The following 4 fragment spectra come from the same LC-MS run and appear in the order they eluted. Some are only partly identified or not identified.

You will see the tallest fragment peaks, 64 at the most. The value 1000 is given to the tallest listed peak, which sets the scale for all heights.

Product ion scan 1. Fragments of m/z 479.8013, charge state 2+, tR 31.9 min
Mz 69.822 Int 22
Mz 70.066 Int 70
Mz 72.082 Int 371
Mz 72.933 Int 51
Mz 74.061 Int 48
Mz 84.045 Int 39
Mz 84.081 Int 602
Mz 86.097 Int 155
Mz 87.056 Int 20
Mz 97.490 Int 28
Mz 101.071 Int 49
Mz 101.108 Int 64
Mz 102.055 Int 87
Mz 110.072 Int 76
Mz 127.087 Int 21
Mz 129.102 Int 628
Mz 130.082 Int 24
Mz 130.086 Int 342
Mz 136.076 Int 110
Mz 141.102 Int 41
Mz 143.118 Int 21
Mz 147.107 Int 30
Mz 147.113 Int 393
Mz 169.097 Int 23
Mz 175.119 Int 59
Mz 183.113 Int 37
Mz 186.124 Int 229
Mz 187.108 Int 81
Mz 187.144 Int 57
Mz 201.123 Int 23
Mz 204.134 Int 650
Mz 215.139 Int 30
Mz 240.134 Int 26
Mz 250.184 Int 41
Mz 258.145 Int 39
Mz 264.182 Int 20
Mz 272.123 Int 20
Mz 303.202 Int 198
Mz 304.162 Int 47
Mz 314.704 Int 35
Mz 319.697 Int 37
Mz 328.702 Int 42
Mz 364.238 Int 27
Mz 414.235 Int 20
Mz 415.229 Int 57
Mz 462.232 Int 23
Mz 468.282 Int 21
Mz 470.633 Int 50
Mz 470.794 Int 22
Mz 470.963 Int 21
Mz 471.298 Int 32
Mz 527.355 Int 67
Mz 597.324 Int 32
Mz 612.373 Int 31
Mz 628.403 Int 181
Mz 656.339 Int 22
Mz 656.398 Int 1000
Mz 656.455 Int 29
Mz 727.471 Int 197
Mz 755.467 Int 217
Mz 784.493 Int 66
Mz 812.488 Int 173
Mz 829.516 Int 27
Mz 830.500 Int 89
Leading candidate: unassigned

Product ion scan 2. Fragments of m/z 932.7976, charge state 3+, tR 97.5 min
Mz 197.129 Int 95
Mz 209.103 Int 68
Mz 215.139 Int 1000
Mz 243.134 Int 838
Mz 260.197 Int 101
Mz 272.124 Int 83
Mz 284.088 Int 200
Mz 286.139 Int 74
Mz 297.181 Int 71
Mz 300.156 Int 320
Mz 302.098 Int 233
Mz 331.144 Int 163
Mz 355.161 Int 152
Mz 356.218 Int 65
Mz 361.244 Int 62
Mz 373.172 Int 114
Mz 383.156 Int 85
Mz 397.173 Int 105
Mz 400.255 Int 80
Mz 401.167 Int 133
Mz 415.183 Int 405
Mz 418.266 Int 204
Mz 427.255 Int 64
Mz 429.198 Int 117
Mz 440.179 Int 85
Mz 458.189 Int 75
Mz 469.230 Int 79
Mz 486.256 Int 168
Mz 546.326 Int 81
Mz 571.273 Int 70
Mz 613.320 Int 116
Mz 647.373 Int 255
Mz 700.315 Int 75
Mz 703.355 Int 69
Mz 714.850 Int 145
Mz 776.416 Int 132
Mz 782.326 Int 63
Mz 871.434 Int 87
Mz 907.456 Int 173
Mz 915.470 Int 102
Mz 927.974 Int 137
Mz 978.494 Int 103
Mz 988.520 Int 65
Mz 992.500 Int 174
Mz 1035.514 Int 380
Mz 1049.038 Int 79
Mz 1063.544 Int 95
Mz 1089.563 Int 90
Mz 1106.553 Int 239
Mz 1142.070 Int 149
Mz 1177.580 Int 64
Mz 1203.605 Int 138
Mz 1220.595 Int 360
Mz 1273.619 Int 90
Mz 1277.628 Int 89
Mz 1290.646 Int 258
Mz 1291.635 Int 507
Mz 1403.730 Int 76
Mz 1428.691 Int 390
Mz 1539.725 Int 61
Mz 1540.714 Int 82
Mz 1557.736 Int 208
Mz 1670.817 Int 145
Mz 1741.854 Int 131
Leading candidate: no reliable match

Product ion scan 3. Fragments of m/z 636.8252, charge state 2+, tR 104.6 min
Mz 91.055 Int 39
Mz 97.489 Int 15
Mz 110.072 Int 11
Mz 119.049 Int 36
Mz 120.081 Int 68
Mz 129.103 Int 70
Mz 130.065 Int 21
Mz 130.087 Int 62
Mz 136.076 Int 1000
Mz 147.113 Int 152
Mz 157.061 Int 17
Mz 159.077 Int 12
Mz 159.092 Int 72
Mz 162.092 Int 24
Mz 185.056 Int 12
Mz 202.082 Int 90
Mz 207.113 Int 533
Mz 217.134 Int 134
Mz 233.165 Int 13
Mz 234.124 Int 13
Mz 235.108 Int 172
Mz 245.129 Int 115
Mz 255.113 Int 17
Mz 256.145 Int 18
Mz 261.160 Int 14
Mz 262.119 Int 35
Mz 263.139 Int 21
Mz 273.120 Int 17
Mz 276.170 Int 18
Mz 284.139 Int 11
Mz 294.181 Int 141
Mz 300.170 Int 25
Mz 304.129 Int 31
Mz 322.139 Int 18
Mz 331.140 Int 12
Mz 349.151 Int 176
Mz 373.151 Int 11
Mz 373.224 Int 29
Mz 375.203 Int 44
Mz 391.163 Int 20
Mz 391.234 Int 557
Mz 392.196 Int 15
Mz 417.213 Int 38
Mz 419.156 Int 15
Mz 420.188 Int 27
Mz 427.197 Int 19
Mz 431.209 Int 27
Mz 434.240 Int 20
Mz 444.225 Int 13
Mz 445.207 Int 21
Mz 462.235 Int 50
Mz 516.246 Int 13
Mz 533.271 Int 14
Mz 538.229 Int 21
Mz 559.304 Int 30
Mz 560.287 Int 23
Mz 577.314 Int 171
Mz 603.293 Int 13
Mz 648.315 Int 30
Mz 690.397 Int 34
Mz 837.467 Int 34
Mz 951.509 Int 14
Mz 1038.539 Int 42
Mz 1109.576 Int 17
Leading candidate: no peptide assigned

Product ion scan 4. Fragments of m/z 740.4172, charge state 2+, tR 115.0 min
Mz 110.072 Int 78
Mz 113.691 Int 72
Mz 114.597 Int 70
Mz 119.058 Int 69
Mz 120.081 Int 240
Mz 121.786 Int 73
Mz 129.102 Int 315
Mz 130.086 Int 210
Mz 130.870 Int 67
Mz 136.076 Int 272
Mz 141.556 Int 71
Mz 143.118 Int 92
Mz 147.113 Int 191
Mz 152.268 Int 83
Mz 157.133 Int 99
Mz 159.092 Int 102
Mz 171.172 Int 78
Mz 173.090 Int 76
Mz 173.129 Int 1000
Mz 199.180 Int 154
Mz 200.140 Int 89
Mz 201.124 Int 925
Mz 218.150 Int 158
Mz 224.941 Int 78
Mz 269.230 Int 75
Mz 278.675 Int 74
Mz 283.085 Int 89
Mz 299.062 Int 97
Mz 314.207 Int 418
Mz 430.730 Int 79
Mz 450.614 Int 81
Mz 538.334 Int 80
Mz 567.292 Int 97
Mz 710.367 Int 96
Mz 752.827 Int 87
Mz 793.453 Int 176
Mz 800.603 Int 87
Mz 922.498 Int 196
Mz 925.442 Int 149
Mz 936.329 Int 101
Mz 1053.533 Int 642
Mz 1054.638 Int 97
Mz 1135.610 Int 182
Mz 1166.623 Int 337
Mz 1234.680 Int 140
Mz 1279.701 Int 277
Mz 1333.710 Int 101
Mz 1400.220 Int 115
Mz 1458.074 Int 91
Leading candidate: no peptide assigned

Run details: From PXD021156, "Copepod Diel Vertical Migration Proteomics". Species of origin: Pleuromamma xiphias. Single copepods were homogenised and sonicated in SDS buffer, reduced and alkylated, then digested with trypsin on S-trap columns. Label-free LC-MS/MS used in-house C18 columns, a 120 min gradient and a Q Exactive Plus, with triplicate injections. Sample details: material: whole body (single copepod); setting: open ocean, subtropical Atlantic, plankton tow. Enzyme used for proteolysis: trypsin. Peptide fragmentation: HCD.